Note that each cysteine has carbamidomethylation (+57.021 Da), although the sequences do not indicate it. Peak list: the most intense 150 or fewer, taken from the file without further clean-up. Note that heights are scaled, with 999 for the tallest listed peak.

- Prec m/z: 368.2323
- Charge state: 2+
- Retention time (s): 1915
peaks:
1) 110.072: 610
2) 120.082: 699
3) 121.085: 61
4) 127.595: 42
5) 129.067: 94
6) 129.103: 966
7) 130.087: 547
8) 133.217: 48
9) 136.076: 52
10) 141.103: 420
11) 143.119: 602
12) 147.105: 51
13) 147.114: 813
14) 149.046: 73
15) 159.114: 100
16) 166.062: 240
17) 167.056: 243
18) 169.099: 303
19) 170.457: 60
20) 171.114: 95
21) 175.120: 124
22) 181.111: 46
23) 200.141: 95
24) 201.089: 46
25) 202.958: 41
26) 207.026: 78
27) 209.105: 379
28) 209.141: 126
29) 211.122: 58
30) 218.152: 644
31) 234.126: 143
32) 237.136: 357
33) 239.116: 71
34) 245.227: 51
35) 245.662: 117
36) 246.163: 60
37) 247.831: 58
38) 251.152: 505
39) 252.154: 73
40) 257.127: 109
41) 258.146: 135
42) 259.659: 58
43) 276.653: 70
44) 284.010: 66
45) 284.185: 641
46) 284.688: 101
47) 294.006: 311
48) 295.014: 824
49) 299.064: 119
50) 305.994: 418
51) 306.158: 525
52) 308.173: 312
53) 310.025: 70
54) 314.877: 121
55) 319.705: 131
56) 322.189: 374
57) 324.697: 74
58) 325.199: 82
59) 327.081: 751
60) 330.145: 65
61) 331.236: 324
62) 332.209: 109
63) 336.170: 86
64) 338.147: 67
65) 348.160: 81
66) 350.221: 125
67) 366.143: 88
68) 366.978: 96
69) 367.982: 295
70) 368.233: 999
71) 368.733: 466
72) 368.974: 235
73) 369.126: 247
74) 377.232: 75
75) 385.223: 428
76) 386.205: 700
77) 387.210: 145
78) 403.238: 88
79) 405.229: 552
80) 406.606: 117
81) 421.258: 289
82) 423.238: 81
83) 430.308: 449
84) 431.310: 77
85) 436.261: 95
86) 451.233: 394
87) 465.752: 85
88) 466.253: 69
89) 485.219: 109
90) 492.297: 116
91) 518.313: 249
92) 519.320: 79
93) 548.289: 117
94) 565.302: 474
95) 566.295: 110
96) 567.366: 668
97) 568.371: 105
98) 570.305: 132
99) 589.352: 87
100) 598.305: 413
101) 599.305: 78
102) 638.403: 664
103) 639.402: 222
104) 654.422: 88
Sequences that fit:
- PAHVIAK	99%
Modified residues: none; Calculated mass: 734.4439 Da; Precursor mass error: +8.3 ppm; Backbone bonds with an ion: 6 of 6; Order taken from the database: none
Annotation: y1 (147.114), y2 (218.152), y3 (331.236), y4 (430.308), y5 (567.366), y5++ (284.185), y6 (638.403), y6++ (319.705), b2 (169.099), b3 (306.158), b4 (405.229), b5 (518.313), b5++ (259.659), b6 (589.352), y1-H2O (129.103), y1-NH3 (130.087), y2-H2O (200.141), a2 (141.103), a4 (377.232), parent++ (368.233), AHV internal (308.173), HVI internal (350.221), AHVI internal (421.258), H immonium (110.072), y5++ isotope (284.688), parent++ isotope (368.733), y4 isotope (431.310), b5 isotope (519.320), y5 isotope (568.371), y6 isotope (639.402)

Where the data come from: The sample is from Homo sapiens. Fragmented by HCD.